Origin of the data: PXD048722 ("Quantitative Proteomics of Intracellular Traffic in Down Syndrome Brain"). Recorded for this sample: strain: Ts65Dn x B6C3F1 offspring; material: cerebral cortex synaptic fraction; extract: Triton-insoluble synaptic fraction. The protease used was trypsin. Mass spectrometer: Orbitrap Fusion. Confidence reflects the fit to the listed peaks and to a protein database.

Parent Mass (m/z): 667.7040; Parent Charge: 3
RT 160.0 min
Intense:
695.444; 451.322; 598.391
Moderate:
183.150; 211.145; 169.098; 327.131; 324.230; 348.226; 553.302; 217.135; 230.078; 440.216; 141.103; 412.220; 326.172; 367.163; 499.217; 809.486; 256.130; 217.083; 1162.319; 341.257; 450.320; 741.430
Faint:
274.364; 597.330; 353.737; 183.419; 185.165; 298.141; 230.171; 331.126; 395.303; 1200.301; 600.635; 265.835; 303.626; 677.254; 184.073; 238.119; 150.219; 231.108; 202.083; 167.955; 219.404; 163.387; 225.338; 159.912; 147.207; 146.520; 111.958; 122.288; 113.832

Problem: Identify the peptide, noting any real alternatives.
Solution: NDPLLVGVPASENPFK[TMTpro]
Estimated confidence: 0.99
Close rivals: nothing close

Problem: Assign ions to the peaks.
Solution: 695.444 y3, 451.322 y1, 598.391 y2, 183.150 int(PL-CO), 211.145 int(PL), 169.098 int(PA), 327.131 b3, 324.230 int(PLL), 348.226 y3²⁺, 553.302 b5, 230.078 b2, 440.216 b4, 141.103 int(PA-CO), 412.220 a4, 326.172 int(DPL), 499.217 int(PASEN), 809.486 y4, 256.130 int(PAS), 217.083 int(SE), 597.330 y8²⁺, 331.126 int(SEN), 238.119 int(PAS-H2O), 202.083 a2